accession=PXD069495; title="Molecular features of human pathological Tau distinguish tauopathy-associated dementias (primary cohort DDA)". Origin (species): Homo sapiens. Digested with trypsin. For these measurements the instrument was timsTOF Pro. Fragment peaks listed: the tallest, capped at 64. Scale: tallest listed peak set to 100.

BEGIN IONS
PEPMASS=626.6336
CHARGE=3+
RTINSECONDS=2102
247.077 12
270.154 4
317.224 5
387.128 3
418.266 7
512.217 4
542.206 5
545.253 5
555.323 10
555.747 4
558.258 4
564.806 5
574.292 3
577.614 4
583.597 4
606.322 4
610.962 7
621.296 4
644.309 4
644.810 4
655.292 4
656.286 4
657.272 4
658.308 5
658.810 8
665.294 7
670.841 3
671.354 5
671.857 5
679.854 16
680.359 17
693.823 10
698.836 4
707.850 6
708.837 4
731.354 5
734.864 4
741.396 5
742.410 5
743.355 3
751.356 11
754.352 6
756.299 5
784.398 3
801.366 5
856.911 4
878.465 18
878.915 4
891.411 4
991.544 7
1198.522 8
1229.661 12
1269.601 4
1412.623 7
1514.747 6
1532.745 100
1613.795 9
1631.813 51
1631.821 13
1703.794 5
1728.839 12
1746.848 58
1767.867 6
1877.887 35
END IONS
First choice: MDVC[+71.0371]ETHLHWHTVAK 99%
Modified residues: propionamide on C4
Monoisotopic mass: 1876.8713 Da
Bond coverage: 12 of 14
Measured neutral mass: 1876.879 Da
Residues whose order the peaks leave open: V13-K15
Marked peaks: 1532.745 (y12) | 1746.848 (y14) | 1631.813 (y13) | 1877.887 (prec) | 878.465 (y7) | 680.359 (y11(2+) M+1) | 679.854 (y11(2+)) | 1229.661 (y10) | 1728.839 (y14-H2O) | 247.077 (b2) | 555.323 (y5) | 1613.795 (y13-H2O) | 418.266 (y4) | 991.544 (y8) | 1514.747 (y12-H2O) | 317.224 (y3) | 564.806 (y9(2+)) | 741.396 (y6) | 542.206 (internal C[+71.0371]ETH) | 606.322 (y10-H2O(2+)) | 574.292 (internal HLHW) | 670.841 (y11-H2O(2+))